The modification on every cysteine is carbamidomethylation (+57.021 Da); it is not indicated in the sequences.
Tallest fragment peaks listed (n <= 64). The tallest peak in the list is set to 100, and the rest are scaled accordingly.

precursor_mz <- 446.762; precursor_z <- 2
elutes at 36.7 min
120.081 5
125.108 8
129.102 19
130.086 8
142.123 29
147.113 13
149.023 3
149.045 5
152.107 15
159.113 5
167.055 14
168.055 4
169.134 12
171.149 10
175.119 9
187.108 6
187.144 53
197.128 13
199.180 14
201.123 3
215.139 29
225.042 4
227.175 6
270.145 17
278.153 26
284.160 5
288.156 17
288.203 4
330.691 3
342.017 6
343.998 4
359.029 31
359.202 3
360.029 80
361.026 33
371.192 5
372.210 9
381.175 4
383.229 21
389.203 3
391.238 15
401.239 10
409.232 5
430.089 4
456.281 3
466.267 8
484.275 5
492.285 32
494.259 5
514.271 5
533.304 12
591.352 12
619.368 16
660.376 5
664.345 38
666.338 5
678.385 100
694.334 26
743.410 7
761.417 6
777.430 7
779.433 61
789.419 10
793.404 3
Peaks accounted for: {"129.102": "y1-H2O+", "130.086": "y1-NH3+", "147.113": "y1+", "159.113": "int SV-CO", "187.108": "int SV", "187.144": "a2+", "197.128": "b2-H2O+", "201.123": "int VT", "215.139": "b2+", "270.145": "int TSV-H2O", "278.153": "y2+", "284.160": "b3-H2O+", "288.156": "int TSV", "330.691": "y6-H2O++", "383.229": "b4-H2O+", "389.203": "int TSVT", "391.238": "y3+", "401.239": "b4+", "484.275": "b5-H2O+", "492.285": "y4+", "591.352": "y5+", "660.376": "y6-H2O+", "678.385": "y6+", "761.417": "y7-H2O+", "779.433": "y7+"}
Rank 1: LTSVTLMK
How sure: 99%
Alternatives: none
Mods: none | Molecular formula: C39H73N9O12S | Explained intensity: 51% | Cleavages seen: 7 of 7 | Taxon: Homo sapiens | Neutral mass: 891.509 Da | Order not shown by the fragments: none

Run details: The sample is from Homo sapiens. Fragmentation was carried out by HCD.